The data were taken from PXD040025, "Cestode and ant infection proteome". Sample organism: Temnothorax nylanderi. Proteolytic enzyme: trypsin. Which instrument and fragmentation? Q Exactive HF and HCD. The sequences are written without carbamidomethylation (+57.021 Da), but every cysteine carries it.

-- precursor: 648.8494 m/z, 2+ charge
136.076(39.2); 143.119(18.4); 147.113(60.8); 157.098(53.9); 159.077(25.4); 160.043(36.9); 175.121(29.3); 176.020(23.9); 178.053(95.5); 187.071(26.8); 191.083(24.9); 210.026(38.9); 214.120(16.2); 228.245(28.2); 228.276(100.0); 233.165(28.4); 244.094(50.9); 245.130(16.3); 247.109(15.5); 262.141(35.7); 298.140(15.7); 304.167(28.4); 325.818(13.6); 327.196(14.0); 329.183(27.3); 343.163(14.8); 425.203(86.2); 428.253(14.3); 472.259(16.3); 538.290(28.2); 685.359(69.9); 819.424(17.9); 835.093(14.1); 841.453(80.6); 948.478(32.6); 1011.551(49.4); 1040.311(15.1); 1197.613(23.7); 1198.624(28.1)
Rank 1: VGEGLGVFIYDK
Assignment confidence: firm, 99%
Modified residues: none
Formula: C61H93N13O18
Theoretical neutral mass: 1295.6762 Da
Mass error: +6.2 ppm
Intensity explained: 52%
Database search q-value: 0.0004
Source protein: Ferritin (LOC112454435, A0A6J1PPE9)
Position in protein: 154-165
Observed mass: 1295.684 Da
Order not fixed by the main ion series: G6-V7
Fragment assignments:
147.113  y1 +K
262.141  y2 +D
425.203  y3 +Y
538.290  y4 +I
685.359  y5 +F
841.453  y7 +GV
1011.551  y9 +GL
1197.613  y11 +GE
157.098  b2 +VG
343.163  b4 +EG
159.077  internal GE-CO
187.071  internal GE
244.094  internal GEG
304.167  internal GVF
136.076  imm. Y
1198.624  y11+i